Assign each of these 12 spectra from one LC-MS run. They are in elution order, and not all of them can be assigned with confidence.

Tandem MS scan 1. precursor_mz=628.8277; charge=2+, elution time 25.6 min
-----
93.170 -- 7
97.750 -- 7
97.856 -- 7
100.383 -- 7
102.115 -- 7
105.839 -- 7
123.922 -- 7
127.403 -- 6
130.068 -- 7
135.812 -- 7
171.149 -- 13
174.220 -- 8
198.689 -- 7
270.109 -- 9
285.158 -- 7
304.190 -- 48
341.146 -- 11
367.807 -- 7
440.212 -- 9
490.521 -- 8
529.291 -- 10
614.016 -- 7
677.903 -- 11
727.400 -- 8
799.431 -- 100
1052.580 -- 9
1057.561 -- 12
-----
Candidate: AGETVPQANIEK
Confidence: 0.60
Peak identities:
341.15  b4-H2O
440.21  b5-H2O
799.43  y7

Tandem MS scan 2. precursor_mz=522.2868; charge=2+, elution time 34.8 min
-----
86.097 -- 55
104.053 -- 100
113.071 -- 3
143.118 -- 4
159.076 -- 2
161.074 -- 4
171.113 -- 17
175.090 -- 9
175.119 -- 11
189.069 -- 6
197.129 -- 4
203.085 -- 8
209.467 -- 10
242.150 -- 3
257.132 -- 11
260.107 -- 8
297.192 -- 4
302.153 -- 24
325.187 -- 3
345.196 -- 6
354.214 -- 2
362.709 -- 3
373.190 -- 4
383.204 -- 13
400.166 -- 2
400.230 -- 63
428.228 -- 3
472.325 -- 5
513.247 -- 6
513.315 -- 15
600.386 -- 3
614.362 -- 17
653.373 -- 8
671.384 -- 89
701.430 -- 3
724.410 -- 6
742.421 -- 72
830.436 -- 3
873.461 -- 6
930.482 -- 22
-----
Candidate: LGMAGTIPGAR
Confidence: 0.99
Molecular formula: C44H78N14O13S
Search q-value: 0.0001
Protein's organism: Synechocystis sp.
Peak identities:
86.10  imm L/I
104.05  imm M
143.12  a2
159.08  int GT
161.07  int GM-CO
171.11  b2
175.09  int MA-CO
175.12  y1
189.07  int GM
203.09  int MA
260.11  int GMA
302.15  b3
345.20  a4
362.71  y8-H2O(2+)
373.19  b4
383.20  y4-NH3
400.23  y4
428.23  y9-H2O(2+)
513.25  b6-H2O
513.32  y5
614.36  y6
653.37  y7-H2O
671.38  y7
724.41  y8-H2O
742.42  y8
873.46  y9
930.48  y10

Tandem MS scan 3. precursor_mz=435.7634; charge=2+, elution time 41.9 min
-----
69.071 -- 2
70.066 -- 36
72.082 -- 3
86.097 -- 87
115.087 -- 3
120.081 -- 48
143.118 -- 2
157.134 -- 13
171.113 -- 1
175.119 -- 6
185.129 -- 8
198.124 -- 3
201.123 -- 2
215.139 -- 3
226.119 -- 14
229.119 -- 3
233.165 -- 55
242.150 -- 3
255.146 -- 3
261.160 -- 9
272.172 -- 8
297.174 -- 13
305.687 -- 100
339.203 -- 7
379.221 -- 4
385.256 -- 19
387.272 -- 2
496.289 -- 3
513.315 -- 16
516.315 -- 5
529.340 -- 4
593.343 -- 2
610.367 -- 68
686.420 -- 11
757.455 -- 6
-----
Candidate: LFPQLPR
Confidence: 0.99
Molecular formula: C42H67N11O9
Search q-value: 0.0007
Protein's organism: Synechocystis sp.
Peak identities:
70.07  imm P
86.10  imm L/I
120.08  imm F
175.12  y1
198.12  int PQ-CO
226.12  int PQ
233.17  a2
255.15  y2-NH3
261.16  b2
272.17  y2
297.17  y5-NH3(2+)
305.69  y5(2+)
339.20  int PQL
379.22  y6(2+)
385.26  y3
496.29  y4-NH3
513.32  y4
593.34  y5-NH3
610.37  y5
Probable co-eluting peptide: IAGLEVLR (2+, m/z 435.77): b2 185.13, b3 242.15, y3 387.27, y4 516.32, y6 686.42, y7 757.46

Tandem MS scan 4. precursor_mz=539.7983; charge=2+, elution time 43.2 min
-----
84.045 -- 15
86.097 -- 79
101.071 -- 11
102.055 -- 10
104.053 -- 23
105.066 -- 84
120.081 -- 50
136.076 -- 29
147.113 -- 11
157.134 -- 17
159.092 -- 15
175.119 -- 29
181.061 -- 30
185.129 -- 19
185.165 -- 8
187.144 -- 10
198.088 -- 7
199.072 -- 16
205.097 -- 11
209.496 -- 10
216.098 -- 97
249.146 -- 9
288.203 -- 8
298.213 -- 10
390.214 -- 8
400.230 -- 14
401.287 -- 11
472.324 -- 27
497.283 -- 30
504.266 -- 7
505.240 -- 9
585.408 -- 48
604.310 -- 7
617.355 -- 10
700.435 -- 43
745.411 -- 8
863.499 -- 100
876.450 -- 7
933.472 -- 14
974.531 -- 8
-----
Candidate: SQYDLALIR
Confidence: 0.99
Molecular formula: C48H79N13O15
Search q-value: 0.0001
Protein's organism: Synechocystis sp.
Peak identities:
84.05  imm Q-NH3
86.10  imm L/I
101.07  imm Q
136.08  imm Y
157.13  int LA-CO
175.12  y1
185.13  int LA
198.09  b2-H2O
199.07  b2-NH3
216.10  b2
288.20  y2
298.21  int LAL
401.29  y3
472.32  y4
585.41  y5
700.44  y6
863.50  y7
974.53  y8-NH3
Probable co-eluting peptide: FGMQIDELK (2+, m/z 540.77): y1 147.11, b2 205.10, y4 504.27, y5 617.36, y6 745.41, y7 876.45, y8 933.47

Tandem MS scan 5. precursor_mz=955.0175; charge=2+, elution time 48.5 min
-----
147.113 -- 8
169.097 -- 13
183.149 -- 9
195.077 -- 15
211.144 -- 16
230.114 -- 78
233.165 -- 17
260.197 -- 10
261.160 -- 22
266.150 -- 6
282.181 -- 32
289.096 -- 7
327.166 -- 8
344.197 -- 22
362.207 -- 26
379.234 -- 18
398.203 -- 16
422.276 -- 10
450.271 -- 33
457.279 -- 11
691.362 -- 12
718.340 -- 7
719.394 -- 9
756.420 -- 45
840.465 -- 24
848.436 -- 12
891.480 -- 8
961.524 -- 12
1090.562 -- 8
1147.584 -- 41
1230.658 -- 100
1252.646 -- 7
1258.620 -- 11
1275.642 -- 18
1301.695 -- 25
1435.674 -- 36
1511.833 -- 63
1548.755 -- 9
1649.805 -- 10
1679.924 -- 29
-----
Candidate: TQPAPLAPLETVSQTDIK
Confidence: 0.99
Molecular formula: C84H141N21O29
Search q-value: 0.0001
Protein's organism: Synechocystis sp.
Peak identities:
147.11  y1
169.10  int PA
183.15  int PL-CO
211.14  int PL
230.11  b2
260.20  y2
266.15  int PAP
282.18  int APL
327.17  b3
379.23  int PAPL
398.20  b4
450.27  int PAPLA
691.36  y6
756.42  y14(2+)
840.47  y16(2+)
891.48  y8
1230.66  y11
1301.70  y12
1511.83  y14
1679.92  y16

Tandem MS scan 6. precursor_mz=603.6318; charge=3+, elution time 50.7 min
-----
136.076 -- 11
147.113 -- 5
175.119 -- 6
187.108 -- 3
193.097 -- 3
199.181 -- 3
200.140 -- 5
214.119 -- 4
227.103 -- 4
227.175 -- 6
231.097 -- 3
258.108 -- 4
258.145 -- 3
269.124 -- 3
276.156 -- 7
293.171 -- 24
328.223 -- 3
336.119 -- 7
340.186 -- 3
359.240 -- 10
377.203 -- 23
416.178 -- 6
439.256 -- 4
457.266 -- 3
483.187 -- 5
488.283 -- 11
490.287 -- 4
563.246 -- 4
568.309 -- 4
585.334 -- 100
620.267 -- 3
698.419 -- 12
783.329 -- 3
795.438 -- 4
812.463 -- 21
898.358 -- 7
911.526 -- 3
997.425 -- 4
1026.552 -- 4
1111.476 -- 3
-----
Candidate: ASQEFGYDVNLPEIAR
Confidence: 0.99
Molecular formula: C80H121N21O27
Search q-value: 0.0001
Protein's organism: Synechocystis sp.
Peak identities:
136.08  imm Y
175.12  y1
214.12  int VN
227.10  int PE
258.11  int QE
269.12  b3-H2O
293.17  y5(2+)
336.12  int GYD
340.19  int LPE
359.24  y3
416.18  b4
483.19  int FGYD
488.28  y4
563.25  b5
568.31  y5-NH3
585.33  y5
620.27  b6
698.42  y6
783.33  b7
795.44  y7-NH3
812.46  y7
898.36  b8
911.53  y8
997.43  b9
1026.55  y9
1111.48  b10

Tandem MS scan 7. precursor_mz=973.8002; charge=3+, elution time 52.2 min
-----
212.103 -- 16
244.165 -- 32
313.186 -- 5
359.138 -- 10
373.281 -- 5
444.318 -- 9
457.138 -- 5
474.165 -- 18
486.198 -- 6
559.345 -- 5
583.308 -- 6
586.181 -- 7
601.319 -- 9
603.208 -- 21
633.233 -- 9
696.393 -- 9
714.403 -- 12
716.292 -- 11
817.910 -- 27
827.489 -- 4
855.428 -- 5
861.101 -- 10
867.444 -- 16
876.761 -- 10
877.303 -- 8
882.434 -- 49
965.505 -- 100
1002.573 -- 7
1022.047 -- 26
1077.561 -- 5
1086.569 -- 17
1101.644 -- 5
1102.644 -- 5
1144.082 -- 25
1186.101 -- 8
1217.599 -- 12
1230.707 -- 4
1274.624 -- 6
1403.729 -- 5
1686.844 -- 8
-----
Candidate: (pyro)-QYPNM(ox)DELPVVGGAGRGDLYSIQSEPK
Confidence: 0.90
Molecular formula: C127H195N33O44S
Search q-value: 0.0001
Protein's organism: Synechocystis sp.
Peak identities:
212.10  int PN
244.17  y2
313.19  int VVGG
359.14  int PNM(ox)
474.17  int PNM(ox)D
486.20  b4
603.21  int PNM(ox)DE
633.23  b5
716.29  int PNM(ox)DEL
817.91  y16(2+)
867.44  y17(2+)
877.30  b7
882.43  y25(3+)
965.51  y19(2+)
1022.05  y20(2+)
1077.56  y21-H2O(2+)
1086.57  y21(2+)
1144.08  y22(2+)
1217.60  y23(2+)
1274.62  y24(2+)

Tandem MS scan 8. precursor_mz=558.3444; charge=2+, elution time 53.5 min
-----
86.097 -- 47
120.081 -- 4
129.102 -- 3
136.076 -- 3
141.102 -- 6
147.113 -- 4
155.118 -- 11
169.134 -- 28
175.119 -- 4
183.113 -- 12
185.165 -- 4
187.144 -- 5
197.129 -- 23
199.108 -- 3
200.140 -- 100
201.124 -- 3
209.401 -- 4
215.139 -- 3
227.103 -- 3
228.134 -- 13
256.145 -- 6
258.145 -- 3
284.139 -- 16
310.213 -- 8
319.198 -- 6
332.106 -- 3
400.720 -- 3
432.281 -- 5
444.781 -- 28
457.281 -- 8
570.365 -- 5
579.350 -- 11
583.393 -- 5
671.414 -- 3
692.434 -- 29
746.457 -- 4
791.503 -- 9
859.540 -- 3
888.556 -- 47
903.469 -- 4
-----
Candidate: NIPVIFLTAK
Confidence: 0.99
Molecular formula: C54H90N12O13
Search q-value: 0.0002
Protein's organism: Synechocystis sp.
Peak identities:
86.10  imm L/I
120.08  imm F
129.10  y1-H2O
147.11  y1
169.13  int PV-CO
187.14  int LT-CO
197.13  int PV
200.14  a2
201.12  y2-NH3
215.14  int LT
228.13  b2
310.21  int IPV
319.20  y3
432.28  y4
444.78  y8(2+)
457.28  int PVIF
570.37  int PVIFL
579.35  y5
671.41  int PVIFLT
692.43  y6
791.50  y7
888.56  y8

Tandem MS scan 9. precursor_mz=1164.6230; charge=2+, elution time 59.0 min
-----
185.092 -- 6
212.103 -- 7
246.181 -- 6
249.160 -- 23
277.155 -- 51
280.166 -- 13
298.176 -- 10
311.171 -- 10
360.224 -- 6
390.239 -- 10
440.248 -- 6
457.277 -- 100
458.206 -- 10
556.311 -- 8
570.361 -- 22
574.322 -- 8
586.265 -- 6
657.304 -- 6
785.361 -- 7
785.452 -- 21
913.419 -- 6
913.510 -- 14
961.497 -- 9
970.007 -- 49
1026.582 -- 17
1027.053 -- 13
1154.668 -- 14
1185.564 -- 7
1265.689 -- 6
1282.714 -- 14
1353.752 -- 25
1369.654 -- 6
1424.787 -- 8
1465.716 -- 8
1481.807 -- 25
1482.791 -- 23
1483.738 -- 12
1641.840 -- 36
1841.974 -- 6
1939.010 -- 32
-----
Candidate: YLLPSIC(cam)GAAQQLQSQLPNVK
Confidence: 0.99
Molecular formula: C103H170N28O31S
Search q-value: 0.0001
Protein's organism: Synechocystis sp.
Peak identities:
185.09  int PS
212.10  int PN
246.18  y2
249.16  a2
277.16  b2
280.17  int LPS-H2O
298.18  int LPS
311.17  int PNV
360.22  y3
390.24  b3
440.25  y4-NH3
457.28  y4
458.21  int PSIC(cam)
556.31  b5-H2O
570.36  y5
574.32  b5
586.27  int PSIC(cam)GA
785.45  y7
913.51  y8
961.50  y18-NH3(2+)
970.01  y18(2+)
1265.69  y11-NH3
1282.71  y11
1353.75  y12
1424.79  y13
1481.81  y14
1641.84  y15
1939.01  y18

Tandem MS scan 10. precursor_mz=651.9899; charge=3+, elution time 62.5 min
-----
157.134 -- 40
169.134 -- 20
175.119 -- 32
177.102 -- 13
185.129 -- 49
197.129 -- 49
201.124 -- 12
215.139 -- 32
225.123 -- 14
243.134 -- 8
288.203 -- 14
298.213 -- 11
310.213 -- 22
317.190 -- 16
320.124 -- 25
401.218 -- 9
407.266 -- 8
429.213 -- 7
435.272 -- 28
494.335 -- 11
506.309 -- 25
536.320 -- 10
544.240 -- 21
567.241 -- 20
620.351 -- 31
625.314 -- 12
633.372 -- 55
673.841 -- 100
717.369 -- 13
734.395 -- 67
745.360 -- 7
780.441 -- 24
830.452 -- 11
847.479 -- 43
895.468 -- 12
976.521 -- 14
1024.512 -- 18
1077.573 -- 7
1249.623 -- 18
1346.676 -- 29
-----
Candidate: ELGFDLSDTELNNAFIR
Confidence: 0.99
Molecular formula: C86H132N22O30
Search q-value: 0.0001
Protein's organism: Synechocystis sp.
Peak identities:
175.12  y1
215.14  a2
225.12  b2-H2O
243.13  b2
288.20  y2
320.12  int GFD
429.21  b4-H2O
435.27  y3
506.31  y4
544.24  b5-H2O
620.35  y5
717.37  y6-NH3
734.40  y6
830.45  y7-NH3
847.48  y7
976.52  y8
1077.57  y9
Probable co-eluting peptide: AIIPVLPPQEDFPYVVR (3+, m/z 651.70): b2 185.13, b3 298.21, b5 494.34, y4 536.32, y5 633.37, y6 780.44, y7 895.47, y8 1024.51, y10 1249.62, y11 1346.68

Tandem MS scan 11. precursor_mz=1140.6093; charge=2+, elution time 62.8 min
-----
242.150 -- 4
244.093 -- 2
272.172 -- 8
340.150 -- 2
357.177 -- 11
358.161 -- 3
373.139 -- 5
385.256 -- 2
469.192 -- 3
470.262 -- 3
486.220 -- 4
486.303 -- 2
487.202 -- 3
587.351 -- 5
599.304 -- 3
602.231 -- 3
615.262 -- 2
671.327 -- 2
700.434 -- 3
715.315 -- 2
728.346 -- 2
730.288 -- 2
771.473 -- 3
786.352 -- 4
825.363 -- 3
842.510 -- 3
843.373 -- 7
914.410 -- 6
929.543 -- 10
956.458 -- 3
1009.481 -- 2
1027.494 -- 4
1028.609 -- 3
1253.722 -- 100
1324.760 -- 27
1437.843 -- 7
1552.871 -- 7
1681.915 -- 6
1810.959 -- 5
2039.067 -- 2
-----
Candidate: IQDLEEDLAPQVSAALTTLPR
Confidence: 0.99
Molecular formula: C99H166N26O35
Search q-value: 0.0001
Protein's organism: Synechocystis sp.
Peak identities:
242.15  b2
244.09  int QD
272.17  y2
340.15  b3-NH3
357.18  b3
358.16  int DLE
385.26  y3
470.26  b4
486.22  int QDLE
486.30  y4
487.20  int DLEE
587.35  y5
599.30  b5
700.43  y6
728.35  b6
771.47  y7
825.36  b7-H2O
842.51  y8
843.37  b7
929.54  y9
956.46  b8
1009.48  b9-H2O
1027.49  b9
1028.61  y10
1253.72  y12
1324.76  y13
1437.84  y14
1552.87  y15
1681.92  y16
1810.96  y17
2039.07  y19

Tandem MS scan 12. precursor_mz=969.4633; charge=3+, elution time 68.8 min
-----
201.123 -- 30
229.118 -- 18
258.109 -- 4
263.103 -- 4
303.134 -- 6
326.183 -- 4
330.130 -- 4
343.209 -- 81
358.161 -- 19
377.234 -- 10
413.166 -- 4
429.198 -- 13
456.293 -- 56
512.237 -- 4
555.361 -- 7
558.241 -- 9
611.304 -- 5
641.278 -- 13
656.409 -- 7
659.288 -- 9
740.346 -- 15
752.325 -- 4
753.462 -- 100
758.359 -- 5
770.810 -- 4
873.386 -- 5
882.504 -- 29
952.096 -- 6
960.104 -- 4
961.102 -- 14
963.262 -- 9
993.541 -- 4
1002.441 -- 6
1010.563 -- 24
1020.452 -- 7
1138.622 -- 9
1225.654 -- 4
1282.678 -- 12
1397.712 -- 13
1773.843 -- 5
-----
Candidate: DIEAETVDFIDNFDGSQQEPTVLPAR
Confidence: 0.99
Molecular formula: C126H192N32O47
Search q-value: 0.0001
Protein's organism: Synechocystis sp.
Peak identities:
201.12  a2
229.12  b2
258.11  int QE
263.10  int DF
326.18  y3-NH3
330.13  int EAE
343.21  y3
358.16  b3
377.23  y7(2+)
429.20  b4
456.29  y4
555.36  y5
558.24  b5
641.28  b6-H2O
656.41  y6
659.29  b6
740.35  b7-H2O
753.46  y7
758.36  b7
873.39  b8
882.50  y8
993.54  y9-NH3
1002.44  b9-H2O
1010.56  y9
1020.45  b9
1138.62  y10
1225.65  y11
1282.68  y12
1397.71  y13
1773.84  y16

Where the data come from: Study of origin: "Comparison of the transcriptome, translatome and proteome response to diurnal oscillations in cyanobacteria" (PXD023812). Sample organism: Synechocystis sp. PCC 6803 substr. GT-I. Experimental condition: strain: PCC 6803 substrain GT-I; material: cells; medium: BG-11; setting: turbidostat photobioreactor, artificial day-night light regime, 7% CO2. The peptides result from digestion with trypsin. Which instrument and fragmentation? Q Exactive HF and HCD.